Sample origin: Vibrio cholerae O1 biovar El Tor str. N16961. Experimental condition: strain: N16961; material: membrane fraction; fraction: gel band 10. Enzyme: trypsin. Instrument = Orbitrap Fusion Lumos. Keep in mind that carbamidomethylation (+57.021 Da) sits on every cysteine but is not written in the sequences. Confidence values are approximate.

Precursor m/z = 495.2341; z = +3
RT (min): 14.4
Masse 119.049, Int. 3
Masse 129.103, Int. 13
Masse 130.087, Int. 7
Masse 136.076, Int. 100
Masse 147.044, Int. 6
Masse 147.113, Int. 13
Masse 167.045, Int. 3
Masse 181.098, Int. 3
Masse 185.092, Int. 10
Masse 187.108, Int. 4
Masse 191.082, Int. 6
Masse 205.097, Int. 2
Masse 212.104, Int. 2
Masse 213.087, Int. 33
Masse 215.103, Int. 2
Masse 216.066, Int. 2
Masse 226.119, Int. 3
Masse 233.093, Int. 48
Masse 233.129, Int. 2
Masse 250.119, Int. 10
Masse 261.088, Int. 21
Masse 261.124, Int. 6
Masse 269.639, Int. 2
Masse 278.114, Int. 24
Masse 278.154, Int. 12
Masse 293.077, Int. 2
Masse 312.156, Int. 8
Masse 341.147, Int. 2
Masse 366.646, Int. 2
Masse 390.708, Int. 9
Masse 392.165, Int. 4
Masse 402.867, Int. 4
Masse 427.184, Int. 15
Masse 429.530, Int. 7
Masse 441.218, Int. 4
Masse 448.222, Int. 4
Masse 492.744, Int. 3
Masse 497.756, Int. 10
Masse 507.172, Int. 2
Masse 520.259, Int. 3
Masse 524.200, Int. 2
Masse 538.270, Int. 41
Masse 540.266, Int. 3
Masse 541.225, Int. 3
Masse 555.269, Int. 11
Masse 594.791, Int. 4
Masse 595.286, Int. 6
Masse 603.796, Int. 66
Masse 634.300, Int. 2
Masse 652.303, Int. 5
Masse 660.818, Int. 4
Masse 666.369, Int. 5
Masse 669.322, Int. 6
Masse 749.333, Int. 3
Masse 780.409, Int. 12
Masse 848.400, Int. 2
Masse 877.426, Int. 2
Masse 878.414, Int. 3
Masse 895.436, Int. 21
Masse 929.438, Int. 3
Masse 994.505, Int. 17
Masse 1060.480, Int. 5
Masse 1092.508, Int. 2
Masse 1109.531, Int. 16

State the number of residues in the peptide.
12 residues in total.

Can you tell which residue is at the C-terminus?
That is lysine (K).

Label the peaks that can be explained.
147.113 y_1 +K
278.154 y_2 +M
441.218 y_3 +Y
538.270 y_4 +P
269.639 y_4++
666.369 y_5 +K
780.409 y_6 +N
390.708 y_6++
895.436 y_7 +D
448.222 y_7++
994.505 y_8 +V
497.756 y_8++
1109.531 y_9 +D
555.269 y_9++
603.796 y_10++ +P
402.867 y_10+++
660.818 y_11++ +N
278.114 b_2 +YN
129.103 y_1-H2O
130.087 y_1-NH3
520.259 y_4-H2O
877.426 y_7-H2O
878.414 y_7-NH3
1092.508 y_9-NH3
594.791 y_10-H2O++
595.286 y_10-NH3++
652.303 y_11-NH3++
261.088 b_2-NH3
250.119 a_2
185.092 int. PD-CO
187.108 int. DV-CO
212.104 int. NP
213.087 int. PD
215.103 int. DV
233.129 int. PY-CO
261.124 int. PY
312.156 int. PDV
392.165 int. PYM
427.184 int. PDVD
541.225 int. PDVDN
669.322 int. PDVDNK
136.076 immonium Y

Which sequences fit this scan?
YNPDVDNKPYMK
ID confidence: 99%